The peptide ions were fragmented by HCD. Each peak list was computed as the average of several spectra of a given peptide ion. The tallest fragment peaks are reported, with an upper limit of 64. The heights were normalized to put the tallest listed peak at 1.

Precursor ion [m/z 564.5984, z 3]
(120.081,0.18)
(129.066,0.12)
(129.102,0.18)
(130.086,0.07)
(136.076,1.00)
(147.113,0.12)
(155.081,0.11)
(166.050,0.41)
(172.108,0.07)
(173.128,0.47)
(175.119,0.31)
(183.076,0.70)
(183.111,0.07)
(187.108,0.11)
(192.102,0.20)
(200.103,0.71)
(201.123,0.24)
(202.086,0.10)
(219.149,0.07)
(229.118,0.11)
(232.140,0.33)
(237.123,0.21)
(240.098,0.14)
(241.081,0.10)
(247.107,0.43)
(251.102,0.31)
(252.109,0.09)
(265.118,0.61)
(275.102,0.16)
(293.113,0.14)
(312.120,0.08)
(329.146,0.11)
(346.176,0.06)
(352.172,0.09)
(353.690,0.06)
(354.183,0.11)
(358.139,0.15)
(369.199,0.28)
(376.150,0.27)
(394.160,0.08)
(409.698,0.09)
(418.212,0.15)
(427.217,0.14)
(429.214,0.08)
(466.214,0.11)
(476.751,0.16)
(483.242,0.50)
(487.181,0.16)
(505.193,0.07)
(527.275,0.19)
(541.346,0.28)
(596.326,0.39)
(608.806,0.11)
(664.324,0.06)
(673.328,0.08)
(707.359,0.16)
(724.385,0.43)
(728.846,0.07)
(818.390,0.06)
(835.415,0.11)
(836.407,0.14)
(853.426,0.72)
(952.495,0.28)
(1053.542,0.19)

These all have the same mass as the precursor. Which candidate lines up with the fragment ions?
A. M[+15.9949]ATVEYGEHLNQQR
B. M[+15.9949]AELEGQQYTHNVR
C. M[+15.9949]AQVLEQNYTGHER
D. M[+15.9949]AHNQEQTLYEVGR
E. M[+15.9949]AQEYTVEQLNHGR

It's E: M[+15.9949]AQEYTVEQLNHGR. The number of matched b and y ions is 1 for A, 1 for B, 2 for C, 3 for D and 14 for E.

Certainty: very high
Peak assignments: 175.119: y1, 232.140: y2, 369.199: y3, 483.242: y4, 596.326: y5, 724.385: y6, 853.426: y7, 427.217: y7^2, 952.495: y8, 476.751: y8^2, 1053.542: y9, 527.275: y9^2, 608.806: y10^2, 673.328: y11^2, 352.172: y3-NH3, 466.214: y4-NH3, 707.359: y6-NH3, 354.183: y6-NH3^2, 835.415: y7-H2O, 836.407: y7-NH3, 418.212: y7-H2O^2, 664.324: y11-H2O^2, 728.846: y12-NH3^2, 155.081: b2-CH4SO, 172.108: int. AQ-CO, 173.128: int. TV-CO, 183.111: int. TV-H2O, 200.103: int. AQ, 201.123: int. TV, 229.118: int. VE, 237.123: int. YT-CO, 247.107: int. YT-H2O, 252.109: int. NH, 265.118: int. YT, 275.102: int. EY-H2O, 293.113: int. EY, 329.146: int. AQE, 376.150: int. EYT-H2O, 394.160: int. EYT, 136.076: Imm-Y